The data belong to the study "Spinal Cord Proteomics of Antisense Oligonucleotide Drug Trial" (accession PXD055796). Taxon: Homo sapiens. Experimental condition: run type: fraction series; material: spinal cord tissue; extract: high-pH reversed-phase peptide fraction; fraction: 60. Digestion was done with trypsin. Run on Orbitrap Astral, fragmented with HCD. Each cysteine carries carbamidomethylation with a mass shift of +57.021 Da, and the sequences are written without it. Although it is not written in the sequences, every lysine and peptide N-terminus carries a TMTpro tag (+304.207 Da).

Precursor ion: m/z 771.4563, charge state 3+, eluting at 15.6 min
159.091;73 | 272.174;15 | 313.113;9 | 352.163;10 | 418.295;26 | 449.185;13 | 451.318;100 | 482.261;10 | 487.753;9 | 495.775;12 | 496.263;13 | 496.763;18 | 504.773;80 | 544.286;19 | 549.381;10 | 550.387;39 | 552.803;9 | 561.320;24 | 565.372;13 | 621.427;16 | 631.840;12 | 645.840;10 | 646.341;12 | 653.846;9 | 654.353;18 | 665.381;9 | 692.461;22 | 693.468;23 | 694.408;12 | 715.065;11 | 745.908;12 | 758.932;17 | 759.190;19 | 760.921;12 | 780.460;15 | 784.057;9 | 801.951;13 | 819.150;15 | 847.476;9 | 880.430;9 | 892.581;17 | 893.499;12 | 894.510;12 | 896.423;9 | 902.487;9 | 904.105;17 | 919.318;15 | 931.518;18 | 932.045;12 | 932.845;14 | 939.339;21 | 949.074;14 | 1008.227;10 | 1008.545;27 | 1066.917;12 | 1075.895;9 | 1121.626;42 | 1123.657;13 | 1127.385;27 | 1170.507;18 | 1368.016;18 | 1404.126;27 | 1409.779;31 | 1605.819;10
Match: IFNTNNLWISLAAVK, 99%
Chemical formula: C96[13C]14H176N22[15N]4O27
Precursor mass error: -3.4 ppm
Matched intensity: 34%
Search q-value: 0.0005
Neutral mass: 2311.347 Da
Assignments: 451.318 y1, 550.387 y2, 621.427 y3, 692.461 y4, 892.581 y6, 418.295 b1, 565.372 b2, 780.460 b4, 894.510 b5, 1008.545 b6, 1121.626 b7, 159.091 immonium W